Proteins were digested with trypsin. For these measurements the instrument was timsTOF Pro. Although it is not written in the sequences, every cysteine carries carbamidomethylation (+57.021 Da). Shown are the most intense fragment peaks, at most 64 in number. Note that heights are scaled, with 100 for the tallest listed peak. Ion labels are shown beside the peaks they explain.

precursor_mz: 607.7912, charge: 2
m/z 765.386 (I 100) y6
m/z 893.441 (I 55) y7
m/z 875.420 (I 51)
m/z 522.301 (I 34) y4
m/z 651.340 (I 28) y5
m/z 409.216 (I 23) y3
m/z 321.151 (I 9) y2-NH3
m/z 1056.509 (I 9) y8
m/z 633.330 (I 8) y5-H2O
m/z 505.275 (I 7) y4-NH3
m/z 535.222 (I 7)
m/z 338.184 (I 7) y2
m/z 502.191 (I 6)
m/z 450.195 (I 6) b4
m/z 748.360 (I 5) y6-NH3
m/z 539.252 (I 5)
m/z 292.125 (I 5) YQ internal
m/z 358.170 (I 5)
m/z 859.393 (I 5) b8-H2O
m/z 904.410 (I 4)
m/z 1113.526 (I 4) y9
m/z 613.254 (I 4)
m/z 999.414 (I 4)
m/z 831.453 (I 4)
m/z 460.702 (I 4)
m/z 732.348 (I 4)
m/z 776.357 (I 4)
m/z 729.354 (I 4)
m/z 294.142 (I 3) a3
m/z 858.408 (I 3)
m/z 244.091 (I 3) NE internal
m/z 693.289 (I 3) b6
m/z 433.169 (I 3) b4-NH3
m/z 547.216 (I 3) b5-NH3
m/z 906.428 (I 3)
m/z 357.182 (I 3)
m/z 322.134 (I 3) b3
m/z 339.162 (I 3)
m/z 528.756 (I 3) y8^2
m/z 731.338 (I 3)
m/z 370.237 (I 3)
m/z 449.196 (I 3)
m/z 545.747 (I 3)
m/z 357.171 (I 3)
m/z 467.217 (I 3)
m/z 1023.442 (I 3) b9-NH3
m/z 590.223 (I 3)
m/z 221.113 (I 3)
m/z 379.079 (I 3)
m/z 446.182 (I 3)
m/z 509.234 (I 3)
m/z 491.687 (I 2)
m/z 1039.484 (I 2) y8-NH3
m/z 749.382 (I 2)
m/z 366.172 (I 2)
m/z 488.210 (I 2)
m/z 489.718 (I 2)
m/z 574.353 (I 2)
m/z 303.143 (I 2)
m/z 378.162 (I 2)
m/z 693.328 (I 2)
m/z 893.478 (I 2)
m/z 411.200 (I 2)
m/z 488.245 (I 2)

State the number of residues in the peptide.
The peptide is 10 residues long.

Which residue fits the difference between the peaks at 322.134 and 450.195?
Measured gap 128.061 versus residue mass 128.059: a match to glutamine (Q).

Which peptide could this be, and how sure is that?
TGYQNELAYR
ID confidence: confident

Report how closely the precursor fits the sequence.
Using the theoretical m/z of 607.7937, one obtains an error of -4.0 ppm.